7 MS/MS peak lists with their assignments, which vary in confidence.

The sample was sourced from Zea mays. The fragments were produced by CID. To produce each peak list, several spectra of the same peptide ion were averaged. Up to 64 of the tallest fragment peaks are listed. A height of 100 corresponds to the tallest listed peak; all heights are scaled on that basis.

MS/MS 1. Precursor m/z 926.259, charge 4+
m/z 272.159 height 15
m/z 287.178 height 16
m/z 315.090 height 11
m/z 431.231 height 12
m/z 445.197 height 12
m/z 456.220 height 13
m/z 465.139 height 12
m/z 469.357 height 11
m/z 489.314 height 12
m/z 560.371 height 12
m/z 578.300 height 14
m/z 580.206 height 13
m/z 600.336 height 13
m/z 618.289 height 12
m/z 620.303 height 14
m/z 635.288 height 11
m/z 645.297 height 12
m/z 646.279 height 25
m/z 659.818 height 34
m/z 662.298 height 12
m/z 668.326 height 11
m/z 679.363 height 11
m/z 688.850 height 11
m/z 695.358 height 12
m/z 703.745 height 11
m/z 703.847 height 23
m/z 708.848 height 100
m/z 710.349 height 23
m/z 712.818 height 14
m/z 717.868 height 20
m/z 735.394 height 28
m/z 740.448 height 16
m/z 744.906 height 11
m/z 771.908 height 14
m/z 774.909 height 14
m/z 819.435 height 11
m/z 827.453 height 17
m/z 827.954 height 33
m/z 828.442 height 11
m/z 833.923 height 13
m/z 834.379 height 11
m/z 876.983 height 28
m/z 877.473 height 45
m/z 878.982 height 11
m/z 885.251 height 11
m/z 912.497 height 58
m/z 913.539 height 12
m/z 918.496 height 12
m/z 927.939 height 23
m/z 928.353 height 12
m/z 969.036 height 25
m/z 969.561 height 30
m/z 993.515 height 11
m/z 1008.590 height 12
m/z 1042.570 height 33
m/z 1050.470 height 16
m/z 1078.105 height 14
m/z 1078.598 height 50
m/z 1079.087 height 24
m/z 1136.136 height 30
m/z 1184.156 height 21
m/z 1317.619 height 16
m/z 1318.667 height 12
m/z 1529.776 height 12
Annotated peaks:
272.159 → y(2)
659.818 → b(12)-NH3++
668.326 → b(12)++
708.848 → b(13)-H2O++
717.868 → b(13)++
735.394 → y(12)++
827.453 → y(14)++
827.954 → y(14)++ iso1
828.442 → y(14)++ iso2
876.983 → y(15)++
877.473 → y(15)++ iso1
912.497 → y(16)++
969.036 → y(17)++
1042.570 → y(18)++
1050.470 → b(9)
1078.105 → y(19)++
1184.156 → y(21)++
1317.619 → b(12)-H2O
1318.667 → b(12)-NH3
1529.776 → b(14)-H2O
Matches:
1) KVWGEATYDLATVLAFLAVLAFTISVYIMSRPR	0.90
Molecular formula: C175H273N41O45S | Monoisotopic mass: 3701.0055 Da | Bond coverage: 11 of 32

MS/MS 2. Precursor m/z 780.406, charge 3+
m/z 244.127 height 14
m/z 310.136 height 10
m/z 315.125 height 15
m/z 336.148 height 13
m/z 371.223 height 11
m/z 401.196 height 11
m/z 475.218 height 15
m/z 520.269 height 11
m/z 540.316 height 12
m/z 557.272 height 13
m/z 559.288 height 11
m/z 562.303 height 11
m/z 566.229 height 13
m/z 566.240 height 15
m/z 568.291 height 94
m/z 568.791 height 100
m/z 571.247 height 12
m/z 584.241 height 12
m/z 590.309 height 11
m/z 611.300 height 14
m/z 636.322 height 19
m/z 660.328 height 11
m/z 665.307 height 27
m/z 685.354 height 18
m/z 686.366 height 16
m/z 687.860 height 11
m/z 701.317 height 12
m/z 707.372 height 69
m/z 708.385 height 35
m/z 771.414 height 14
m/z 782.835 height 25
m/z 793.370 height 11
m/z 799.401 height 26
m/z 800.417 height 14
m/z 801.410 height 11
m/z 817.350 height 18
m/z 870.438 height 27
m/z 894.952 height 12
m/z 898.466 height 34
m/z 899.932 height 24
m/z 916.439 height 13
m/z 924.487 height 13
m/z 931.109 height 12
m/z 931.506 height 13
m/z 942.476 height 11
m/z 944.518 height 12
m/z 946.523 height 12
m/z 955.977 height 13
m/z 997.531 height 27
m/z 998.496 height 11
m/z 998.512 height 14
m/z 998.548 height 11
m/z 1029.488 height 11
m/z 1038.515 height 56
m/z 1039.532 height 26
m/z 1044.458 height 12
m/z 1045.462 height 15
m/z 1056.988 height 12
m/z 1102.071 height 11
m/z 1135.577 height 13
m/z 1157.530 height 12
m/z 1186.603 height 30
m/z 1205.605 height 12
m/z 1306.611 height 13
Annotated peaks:
244.127 → SVG internal
371.223 → VGTI internal
401.196 → TIAD internal
568.291 → y(11)++
568.791 → y(11)++ iso1
660.328 → y(13)-H2O++
707.372 → y(7)
708.385 → y(7) iso1
800.417 → b(9)-H2O
801.410 → b(9)-H2O iso1
870.438 → y(8)
931.506 → b(10)
998.496 → y(20)-NH3++
1038.515 → y(10)
1039.532 → y(10) iso1
1135.577 → y(11)
1186.603 → b(13)-H2O
1205.605 → y(12)-NH3
Matches:
1) IGGVFSVGTIADSPPAYGGAAYLR	0.60

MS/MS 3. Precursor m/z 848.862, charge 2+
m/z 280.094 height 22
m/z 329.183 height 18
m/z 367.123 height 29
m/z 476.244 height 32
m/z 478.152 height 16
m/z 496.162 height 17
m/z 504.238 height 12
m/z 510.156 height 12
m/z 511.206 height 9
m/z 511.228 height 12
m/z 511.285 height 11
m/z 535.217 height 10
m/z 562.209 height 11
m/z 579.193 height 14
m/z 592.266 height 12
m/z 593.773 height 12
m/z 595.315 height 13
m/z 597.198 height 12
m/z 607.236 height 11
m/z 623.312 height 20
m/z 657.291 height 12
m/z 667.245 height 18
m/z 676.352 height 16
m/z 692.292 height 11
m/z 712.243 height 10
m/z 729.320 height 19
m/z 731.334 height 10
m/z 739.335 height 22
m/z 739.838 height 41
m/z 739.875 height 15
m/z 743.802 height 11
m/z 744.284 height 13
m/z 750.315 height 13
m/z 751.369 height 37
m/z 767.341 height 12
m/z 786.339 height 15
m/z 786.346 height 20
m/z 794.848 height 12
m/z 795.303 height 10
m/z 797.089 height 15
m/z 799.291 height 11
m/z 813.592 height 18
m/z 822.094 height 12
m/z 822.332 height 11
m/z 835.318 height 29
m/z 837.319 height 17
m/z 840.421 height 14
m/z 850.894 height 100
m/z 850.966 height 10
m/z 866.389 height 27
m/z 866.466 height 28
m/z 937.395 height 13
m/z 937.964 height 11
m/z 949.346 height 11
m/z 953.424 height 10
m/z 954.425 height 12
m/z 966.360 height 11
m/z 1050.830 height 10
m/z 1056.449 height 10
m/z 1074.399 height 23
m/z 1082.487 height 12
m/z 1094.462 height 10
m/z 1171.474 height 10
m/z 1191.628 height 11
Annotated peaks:
280.094 → y(2)
329.183 → b(3)
367.123 → y(3)
476.244 → b(4)
478.152 → y(4)-H2O
496.162 → y(4)
579.193 → y(5)-H2O
595.315 → a(5)
597.198 → y(5)
623.312 → b(5)
744.284 → y(6)
751.369 → b(6)
866.389 → b(7)
953.424 → b(8)
954.425 → b(8) iso1
1074.399 → y(9)
1082.487 → b(9)-H2O
Matches:
1) ISQFFQDSFTESC(+57.02)T	0.99
Molecular formula: C74H105N17O27S | Monoisotopic mass: 1695.7087 Da | Bond coverage: 10 of 13

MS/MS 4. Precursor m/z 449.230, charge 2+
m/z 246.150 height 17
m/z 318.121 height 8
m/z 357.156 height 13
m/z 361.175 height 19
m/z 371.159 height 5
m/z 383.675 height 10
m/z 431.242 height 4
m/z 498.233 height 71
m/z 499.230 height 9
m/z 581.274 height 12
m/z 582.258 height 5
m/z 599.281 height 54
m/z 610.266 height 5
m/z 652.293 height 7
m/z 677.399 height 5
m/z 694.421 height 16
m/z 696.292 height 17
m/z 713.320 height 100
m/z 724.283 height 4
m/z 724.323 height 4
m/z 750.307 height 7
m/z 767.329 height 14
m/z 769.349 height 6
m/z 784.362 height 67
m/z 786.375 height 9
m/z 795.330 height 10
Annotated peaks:
246.150 → y(2)
357.156 → y(6)++
361.175 → y(3)
383.675 → y(7)-H2O++
498.233 → y(4)
499.230 → y(4) iso1
581.274 → y(5)-H2O
582.258 → y(5)-NH3
599.281 → y(5)
652.293 → b(6)
696.292 → y(6)-NH3
713.320 → y(6)
767.329 → y(7)-NH3
784.362 → y(7)
Matches:
1) LANTHDAR	0.99
Molecular formula: C36H60N14O13 | Monoisotopic mass: 896.4464 Da | Bond coverage: 6 of 7

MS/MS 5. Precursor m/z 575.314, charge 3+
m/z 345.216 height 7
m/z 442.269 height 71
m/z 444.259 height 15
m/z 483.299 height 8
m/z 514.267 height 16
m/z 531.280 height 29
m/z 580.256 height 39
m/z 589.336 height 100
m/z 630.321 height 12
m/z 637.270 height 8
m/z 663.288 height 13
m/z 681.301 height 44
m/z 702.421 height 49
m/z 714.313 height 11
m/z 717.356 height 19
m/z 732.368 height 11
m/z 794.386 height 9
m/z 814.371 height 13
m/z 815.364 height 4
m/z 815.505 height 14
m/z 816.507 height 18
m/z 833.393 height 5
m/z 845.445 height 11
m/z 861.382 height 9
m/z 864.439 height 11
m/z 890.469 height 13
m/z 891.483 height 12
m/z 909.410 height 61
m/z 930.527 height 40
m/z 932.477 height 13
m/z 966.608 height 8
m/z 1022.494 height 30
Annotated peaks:
345.216 → y(3)
442.269 → y(4)
580.256 → b(5)
589.336 → y(5)
663.288 → b(6)-H2O
681.301 → b(6)
702.421 → y(6)
794.386 → b(7)
815.505 → y(7)
909.410 → b(8)
930.527 → y(8)
1022.494 → b(9)
Matches:
1) HAAWNTLDLLFPIGR	0.99
Molecular formula: C81H122N22O20 | Monoisotopic mass: 1722.9206 Da | Bond coverage: 8 of 14

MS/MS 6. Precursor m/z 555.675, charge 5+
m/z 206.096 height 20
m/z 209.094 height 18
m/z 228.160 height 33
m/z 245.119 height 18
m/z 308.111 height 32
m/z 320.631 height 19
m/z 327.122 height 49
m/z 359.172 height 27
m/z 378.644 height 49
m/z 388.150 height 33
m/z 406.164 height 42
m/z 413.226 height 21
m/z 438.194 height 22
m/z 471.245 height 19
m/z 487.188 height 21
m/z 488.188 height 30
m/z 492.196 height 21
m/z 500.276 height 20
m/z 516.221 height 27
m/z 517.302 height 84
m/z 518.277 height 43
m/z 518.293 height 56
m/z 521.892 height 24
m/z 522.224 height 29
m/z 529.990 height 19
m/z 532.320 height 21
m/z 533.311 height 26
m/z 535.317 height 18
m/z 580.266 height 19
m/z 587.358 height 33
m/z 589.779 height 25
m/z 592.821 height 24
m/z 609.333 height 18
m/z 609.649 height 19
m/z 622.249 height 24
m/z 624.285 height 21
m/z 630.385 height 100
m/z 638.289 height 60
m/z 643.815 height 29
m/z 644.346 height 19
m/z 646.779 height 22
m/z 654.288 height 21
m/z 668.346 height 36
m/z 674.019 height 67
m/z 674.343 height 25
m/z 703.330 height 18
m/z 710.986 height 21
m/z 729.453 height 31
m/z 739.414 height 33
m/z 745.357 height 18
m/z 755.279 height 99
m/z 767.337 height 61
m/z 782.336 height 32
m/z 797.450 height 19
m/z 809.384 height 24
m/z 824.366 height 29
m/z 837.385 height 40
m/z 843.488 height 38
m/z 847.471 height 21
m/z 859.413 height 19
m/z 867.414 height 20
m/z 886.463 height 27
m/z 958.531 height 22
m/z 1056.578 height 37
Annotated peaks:
320.631 → b(5)++
327.122 → PDN internal
388.150 → b(3)-H2O
406.164 → b(3)
471.245 → y(8)-NH3++
487.188 → HSFD internal
500.276 → y(4)-NH3
517.302 → y(4)
609.333 → y(16)+++
622.249 → b(5)-H2O
630.385 → y(5)
674.019 → y(18)+++
674.343 → y(18)+++ iso1
729.453 → y(6)
755.279 → b(6)
843.488 → y(7)
867.414 → b(23)+++
958.531 → y(8)
Matches:
1) HMHSFDPPYAHN(+0.98)GVKPDNVLITQR	0.80
2) HMHSFDPPYAHNGVKPDN(+0.98)VLITQR	0.05

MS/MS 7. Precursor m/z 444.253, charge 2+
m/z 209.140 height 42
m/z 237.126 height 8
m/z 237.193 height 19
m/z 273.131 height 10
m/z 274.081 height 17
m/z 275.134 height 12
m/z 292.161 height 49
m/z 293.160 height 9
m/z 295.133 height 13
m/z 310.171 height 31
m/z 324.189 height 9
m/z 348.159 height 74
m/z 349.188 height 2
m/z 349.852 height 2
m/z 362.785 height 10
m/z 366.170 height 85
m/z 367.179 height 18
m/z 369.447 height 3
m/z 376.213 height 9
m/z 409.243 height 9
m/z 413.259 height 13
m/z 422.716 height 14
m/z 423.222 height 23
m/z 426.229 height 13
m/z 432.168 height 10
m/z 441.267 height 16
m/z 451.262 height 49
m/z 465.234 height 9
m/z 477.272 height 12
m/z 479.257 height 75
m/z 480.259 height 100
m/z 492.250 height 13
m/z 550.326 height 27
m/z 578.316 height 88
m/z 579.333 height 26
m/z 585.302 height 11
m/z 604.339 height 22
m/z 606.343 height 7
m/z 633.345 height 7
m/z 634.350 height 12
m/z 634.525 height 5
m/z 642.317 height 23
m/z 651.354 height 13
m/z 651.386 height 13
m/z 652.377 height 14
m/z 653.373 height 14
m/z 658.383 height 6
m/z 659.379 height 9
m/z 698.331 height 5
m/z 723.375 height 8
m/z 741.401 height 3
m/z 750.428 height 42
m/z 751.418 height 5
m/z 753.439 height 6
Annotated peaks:
209.140 → a(2)
237.126 → b(2)
292.161 → y(2)-H2O
293.160 → y(2)-NH3
310.171 → y(2)
348.159 → b(3)-H2O
366.170 → b(3)
367.179 → b(3) iso1
376.213 → IVY internal
409.243 → y(3)
441.267 → VEIV internal
451.262 → a(4)
479.257 → b(4)
550.326 → a(5)
578.316 → b(5)
633.345 → y(5)-H2O
634.350 → y(5)-NH3
651.386 → y(5)
723.375 → b(6)-H2O
741.401 → b(6)
750.428 → y(6)
Matches:
1) HVEIVYK	0.99
Molecular formula: C42H66N10O11 | Monoisotopic mass: 886.4913 Da | Bond coverage: 6 of 6